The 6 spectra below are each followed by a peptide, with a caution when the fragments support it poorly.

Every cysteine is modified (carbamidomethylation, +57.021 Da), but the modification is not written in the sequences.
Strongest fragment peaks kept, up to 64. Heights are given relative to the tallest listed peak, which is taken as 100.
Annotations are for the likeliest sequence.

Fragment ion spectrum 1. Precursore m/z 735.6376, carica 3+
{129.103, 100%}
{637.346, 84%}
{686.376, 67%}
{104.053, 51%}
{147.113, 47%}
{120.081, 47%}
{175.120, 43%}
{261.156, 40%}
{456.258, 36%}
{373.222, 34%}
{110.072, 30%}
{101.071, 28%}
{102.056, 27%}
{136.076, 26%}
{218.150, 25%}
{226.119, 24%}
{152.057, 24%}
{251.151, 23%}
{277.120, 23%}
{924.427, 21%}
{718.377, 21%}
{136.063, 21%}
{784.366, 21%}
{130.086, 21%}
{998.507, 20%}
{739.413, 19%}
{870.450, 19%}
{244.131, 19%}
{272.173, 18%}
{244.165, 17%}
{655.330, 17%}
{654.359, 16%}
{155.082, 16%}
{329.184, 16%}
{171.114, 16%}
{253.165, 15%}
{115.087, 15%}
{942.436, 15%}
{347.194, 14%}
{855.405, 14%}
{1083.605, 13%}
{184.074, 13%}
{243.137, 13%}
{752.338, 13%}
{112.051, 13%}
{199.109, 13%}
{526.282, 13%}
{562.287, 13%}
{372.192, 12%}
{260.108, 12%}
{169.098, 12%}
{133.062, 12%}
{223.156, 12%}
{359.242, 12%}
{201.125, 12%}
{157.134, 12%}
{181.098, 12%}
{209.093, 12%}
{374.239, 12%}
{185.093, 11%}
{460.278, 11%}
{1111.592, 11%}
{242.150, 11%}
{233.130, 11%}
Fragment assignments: {"E immonium": 102.056, "M immonium": 104.053, "H immonium": 110.072, "F immonium": 120.081, "y1": 175.120, "a2": 223.156, "b2": 251.151, "int MGA": 260.108, "y3": 373.222, "y4-H3PO4": 456.258, "b5": 526.282, "y6-H3PO4": 654.359, "b6": 655.330, "y6": 752.338, "b7": 784.366, "b8": 855.405, "b9-H2O": 924.427, "b9": 942.436}
Ranked matches:
  HLGFAEEASMGAAT(ph)PTT(ph)PTR: 95%

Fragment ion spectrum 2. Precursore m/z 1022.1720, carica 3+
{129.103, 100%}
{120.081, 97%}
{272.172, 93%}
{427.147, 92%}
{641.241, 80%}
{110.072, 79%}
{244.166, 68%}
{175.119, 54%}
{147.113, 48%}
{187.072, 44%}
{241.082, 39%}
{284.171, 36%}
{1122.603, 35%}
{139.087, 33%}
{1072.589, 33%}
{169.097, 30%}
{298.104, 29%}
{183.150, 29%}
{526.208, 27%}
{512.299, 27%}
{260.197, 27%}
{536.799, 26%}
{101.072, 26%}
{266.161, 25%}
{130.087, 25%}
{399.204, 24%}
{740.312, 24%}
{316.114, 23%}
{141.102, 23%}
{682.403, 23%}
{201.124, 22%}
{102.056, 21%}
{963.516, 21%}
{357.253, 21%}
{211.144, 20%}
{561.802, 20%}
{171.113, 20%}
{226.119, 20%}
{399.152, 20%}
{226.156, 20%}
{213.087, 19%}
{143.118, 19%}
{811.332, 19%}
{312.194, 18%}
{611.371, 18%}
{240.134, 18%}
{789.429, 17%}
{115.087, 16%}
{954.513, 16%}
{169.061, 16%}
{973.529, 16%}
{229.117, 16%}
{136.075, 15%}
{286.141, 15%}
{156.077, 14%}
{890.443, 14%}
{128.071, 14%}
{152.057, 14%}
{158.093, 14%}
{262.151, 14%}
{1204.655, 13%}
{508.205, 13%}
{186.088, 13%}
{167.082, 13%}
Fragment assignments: {"Q immonium": 101.072, "a1": 102.056, "H immonium": 110.072, "y1-H2O": 129.103, "y1-NH3": 130.087, "y1": 147.113, "b2-H2O": 169.061, "b2": 187.072, "y2-H2O": 266.161, "y2": 284.171, "b3-H2O": 298.104, "b3": 316.114, "y9++": 536.799, "y9": 1072.589}
Ranked matches:
  (ac)-SGEPLTKVDSAVQGLEATS(ph)PPKESHIHK: 50%
  (ac)-SGEPLTKVDSAVQGLEAT(ph)SPPKESHIHK: 5%

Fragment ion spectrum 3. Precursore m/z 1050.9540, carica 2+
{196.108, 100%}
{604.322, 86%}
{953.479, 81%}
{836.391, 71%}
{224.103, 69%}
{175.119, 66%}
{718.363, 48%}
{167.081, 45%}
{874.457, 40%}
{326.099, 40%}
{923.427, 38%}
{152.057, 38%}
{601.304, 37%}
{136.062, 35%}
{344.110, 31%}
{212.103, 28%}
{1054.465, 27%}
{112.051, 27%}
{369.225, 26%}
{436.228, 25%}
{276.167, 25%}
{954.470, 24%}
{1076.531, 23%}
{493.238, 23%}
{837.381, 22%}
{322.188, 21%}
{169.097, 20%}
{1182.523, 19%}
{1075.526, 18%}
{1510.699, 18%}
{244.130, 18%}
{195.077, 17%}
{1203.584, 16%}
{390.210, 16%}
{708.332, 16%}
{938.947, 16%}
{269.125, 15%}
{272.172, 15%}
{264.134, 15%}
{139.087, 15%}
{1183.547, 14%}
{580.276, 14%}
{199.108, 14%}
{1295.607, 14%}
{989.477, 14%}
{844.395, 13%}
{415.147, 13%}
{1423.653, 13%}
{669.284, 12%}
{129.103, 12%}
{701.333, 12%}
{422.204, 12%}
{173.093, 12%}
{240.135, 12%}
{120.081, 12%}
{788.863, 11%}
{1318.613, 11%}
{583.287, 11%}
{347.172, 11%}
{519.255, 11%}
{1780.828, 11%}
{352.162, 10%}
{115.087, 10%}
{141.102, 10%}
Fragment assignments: {"y1": 175.119, "b3-H3PO4": 224.103, "y2": 276.167, "y3": 390.210, "b5-H3PO4": 422.204, "b6-H3PO4": 493.238, "y4": 519.255, "b7-H3PO4": 580.276, "b9-H3PO4": 708.332, "y7": 836.391, "y8": 923.427, "y18++": 938.947, "y9": 1054.465, "y10": 1182.523, "y11": 1295.607, "y13": 1423.653, "y14": 1510.699}
Ranked matches:
  GS(ph)PPTASGALQMSPGYENTR: 90%
  GSPPT(ph)ASGALQMSPGYENTR: 5%

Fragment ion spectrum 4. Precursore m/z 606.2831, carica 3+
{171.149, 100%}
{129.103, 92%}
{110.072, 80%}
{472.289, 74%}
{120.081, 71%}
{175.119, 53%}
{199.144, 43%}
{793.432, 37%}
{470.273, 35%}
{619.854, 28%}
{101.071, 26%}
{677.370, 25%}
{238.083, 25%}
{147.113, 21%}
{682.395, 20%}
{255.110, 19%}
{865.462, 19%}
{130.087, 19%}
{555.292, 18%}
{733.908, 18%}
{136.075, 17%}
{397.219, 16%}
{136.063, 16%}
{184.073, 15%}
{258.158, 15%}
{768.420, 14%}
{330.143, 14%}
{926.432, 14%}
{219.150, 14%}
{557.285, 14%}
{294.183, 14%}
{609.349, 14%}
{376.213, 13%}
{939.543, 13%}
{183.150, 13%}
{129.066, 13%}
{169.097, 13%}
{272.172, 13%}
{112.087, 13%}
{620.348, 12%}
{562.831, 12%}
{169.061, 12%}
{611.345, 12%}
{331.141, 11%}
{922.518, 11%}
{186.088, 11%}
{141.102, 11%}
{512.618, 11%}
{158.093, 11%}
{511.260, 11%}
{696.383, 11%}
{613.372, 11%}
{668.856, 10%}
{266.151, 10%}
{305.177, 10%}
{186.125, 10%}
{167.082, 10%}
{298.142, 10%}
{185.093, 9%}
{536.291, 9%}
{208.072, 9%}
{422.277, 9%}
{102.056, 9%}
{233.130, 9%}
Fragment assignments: {"Q immonium": 101.071, "H immonium": 110.072, "R-NH3 immonium": 112.087, "y1-NH3": 158.093, "y1": 175.119, "b2": 258.158, "y5++": 305.177, "y7++": 397.219, "y4": 472.289, "b5-H3PO4": 555.292, "y5": 609.349, "y6": 696.383, "y7": 793.432, "b8-H3PO4": 926.432}
Ranked matches:
  RTS(ph)LDQQDPSHPSLR: 85%
  RT(ph)SLDQQDPSHPSLR: 10%

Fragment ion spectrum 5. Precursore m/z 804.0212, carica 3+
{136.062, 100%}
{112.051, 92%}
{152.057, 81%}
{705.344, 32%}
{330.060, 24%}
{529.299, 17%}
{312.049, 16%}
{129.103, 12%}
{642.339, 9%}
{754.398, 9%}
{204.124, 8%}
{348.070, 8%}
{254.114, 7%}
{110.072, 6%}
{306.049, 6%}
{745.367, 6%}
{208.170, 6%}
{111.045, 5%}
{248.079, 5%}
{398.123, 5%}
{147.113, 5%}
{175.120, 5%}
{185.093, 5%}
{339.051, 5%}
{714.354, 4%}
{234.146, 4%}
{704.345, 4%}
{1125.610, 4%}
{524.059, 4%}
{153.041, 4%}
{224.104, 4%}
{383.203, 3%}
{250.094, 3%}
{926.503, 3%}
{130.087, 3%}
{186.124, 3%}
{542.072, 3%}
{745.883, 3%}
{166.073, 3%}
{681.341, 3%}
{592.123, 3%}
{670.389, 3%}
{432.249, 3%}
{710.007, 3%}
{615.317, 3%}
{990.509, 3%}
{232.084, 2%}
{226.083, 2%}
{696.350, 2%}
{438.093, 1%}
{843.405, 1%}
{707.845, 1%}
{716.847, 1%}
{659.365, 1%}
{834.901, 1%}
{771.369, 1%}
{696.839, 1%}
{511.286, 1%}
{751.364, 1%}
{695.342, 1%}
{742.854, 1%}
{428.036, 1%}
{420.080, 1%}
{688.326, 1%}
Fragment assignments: {"H immonium": 110.072, "y1-H2O": 129.103, "y1-NH3": 130.087, "y1": 147.113, "b2": 185.093, "y2": 234.146, "b3-H3PO4": 254.114, "y4": 432.249, "y5-H2O": 511.286, "y5": 529.299, "p-H3PO4+++": 771.369}
Ranked matches:
  SPS(ph)PVRSPVSSSGGHNTS(ph)PPTSK: 40%
  SPSPVRS(ph)PVSSSGGHNTS(ph)PPTSK: 10%
  SPS(ph)PVRSPVSSSGGHNT(ph)SPPTSK: 5%

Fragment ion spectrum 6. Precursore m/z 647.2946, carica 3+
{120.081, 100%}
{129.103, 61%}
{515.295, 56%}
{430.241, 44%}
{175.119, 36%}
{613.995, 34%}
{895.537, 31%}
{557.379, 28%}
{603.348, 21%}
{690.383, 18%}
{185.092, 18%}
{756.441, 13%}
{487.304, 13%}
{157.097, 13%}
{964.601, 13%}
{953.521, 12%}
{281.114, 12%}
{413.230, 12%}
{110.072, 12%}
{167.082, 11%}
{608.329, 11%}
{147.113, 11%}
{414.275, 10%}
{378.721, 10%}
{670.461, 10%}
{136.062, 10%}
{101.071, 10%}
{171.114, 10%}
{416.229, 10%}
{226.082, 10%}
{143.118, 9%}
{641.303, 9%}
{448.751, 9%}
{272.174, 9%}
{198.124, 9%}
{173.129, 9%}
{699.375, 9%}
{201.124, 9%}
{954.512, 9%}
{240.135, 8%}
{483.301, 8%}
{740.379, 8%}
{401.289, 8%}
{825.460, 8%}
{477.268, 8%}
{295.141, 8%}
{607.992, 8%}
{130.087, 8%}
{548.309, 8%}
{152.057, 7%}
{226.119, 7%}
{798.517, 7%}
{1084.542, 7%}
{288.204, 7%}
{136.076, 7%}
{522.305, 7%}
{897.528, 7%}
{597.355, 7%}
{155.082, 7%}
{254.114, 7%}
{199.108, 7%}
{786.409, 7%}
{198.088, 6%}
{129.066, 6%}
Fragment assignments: {"H immonium": 110.072, "y1-H2O": 129.103, "y1-NH3": 130.087, "a2": 143.118, "y1": 147.113, "b2": 171.114, "b3-H2O": 240.135, "y6": 603.348, "p-H2O+++": 641.303, "y7": 690.383}
Ranked matches:
  LGSSHSNADS(ph)TLSPSSGKK: 20%
  LGS(ph)SHSNADSTLSPSSGKK: 15%
  LGSS(ph)HSNADSTLSPSSGKK: 5%
  LGSSHS(ph)NADSTLSPSSGKK: 5%

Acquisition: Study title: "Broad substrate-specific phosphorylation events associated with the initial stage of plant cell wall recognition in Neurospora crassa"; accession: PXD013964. This sample is of Neurospora crassa origin. The study asks how Neurospora crassa changes protein phosphorylation in the first minutes after sensing plant cell wall-related sugars. Sucrose-grown wild-type mycelium was starved briefly, then shifted for 2 min to D-galacturonic acid plus L-rhamnose, D-glucose, D-xylose, cellobiose or glucomannodextrins, or kept for 1 h without carbon, with 4 biological replicates. Global proteome and IMAC-enriched phosphoproteome were measured label-free. Digest: trypsin. The instrument used was Q Exactive.